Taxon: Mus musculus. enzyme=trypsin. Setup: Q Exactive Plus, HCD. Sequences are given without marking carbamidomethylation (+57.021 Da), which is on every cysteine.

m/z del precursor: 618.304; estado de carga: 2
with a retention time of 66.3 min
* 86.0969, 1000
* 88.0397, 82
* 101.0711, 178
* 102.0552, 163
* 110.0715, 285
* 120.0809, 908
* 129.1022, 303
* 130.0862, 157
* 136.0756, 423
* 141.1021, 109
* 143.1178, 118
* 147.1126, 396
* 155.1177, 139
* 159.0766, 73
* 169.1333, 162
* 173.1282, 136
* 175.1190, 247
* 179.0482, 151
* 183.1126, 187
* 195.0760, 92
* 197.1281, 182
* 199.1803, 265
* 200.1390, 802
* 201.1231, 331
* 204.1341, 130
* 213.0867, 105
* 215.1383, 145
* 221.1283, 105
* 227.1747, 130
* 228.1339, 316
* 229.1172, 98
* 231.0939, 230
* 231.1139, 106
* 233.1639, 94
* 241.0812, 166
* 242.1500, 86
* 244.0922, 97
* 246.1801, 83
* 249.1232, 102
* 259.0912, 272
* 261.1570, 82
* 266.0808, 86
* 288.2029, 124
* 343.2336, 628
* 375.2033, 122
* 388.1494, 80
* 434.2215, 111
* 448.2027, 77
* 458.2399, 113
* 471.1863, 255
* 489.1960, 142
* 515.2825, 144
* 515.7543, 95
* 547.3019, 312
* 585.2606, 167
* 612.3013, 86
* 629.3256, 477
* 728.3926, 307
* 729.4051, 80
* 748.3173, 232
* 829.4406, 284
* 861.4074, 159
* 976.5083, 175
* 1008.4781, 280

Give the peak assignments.
* 147.1126 = y1 +K
* 204.1341 = y2 +G
* 448.2027 = y4 +ED
* 585.2606 = y5 +H
* 748.3173 = y6 +Y
* 861.4074 = y7 +I
* 1008.4781 = y8 +F
* 228.1339 = b2 +NI
* 375.2033 = b3 +F
* 129.1022 = y1-H2O
* 130.0862 = y1-NH3
* 200.1390 = a2
* 86.0969 = imm L/I
* 88.0397 = imm D
* 102.0552 = imm E
* 110.0715 = imm H
* 120.0809 = imm F
* 136.0756 = imm Y

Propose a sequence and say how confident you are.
{"NIFIYHEDGK": 0.95}
Another precursor seems to contribute: EEFTVNGDPVK [z=2] - y2 246.1801, b2 259.0912, y3 343.2336, y5 515.2825, y6 629.3256, y7 728.3926, y8 829.4406, y9 976.5083